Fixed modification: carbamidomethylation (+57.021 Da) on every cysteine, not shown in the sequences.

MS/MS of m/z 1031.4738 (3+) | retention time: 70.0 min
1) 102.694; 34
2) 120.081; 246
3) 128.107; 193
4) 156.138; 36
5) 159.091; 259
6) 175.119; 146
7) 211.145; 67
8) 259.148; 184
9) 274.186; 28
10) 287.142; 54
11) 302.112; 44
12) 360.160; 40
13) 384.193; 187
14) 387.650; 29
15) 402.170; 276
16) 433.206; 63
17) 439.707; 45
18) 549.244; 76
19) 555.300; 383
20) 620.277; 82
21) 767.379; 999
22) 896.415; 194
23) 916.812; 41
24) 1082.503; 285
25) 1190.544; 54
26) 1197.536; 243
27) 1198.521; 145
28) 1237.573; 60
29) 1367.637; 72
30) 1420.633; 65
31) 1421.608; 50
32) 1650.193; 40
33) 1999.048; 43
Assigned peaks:
175.119 → y1 +R
274.186 → y2 +V
555.300 → y5 +SGH
767.379 → y7 +PD
384.193 → y7++
896.415 → y8 +E
1082.503 → y9 +W
1197.536 → y10 +D
1367.637 → y12 +GL
287.142 → b2 +(ac)-LM
402.170 → b3 +D
549.244 → b4 +F
620.277 → b5 +A
1190.544 → b10
1420.633 → b12 +TE
439.707 → y8-H2O++
128.107 → a1
259.148 → a2
302.112 → internal DW
433.206 → internal FGLD
120.081 → imm. F
159.091 → imm. W
Proposed peptide: (ac)-LMDFAIERGDTEGTFGLDWEPDSGHVR (prob. 90%)
Theoretical neutral mass: 3091.3982 Da
Precursor mass error: +0.5 ppm
Bond coverage: 14 of 26
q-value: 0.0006
Protein match: Cadherin-16 (CDH16, O75309)
Taxon: Homo sapiens
Observed mass: 3091.400 Da

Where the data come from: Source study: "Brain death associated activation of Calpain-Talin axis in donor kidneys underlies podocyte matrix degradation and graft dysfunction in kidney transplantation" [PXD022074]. The specimen is from Homo sapiens. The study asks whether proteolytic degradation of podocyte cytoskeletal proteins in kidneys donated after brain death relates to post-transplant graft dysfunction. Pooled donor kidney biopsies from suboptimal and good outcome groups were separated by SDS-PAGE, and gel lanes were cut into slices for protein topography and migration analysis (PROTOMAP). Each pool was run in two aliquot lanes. Recorded for this sample: run type: fraction series; material: kidney cortex biopsy, pooled; fraction: gel slice 07. Digestion was done with trypsin. Data acquired on Q Exactive HF.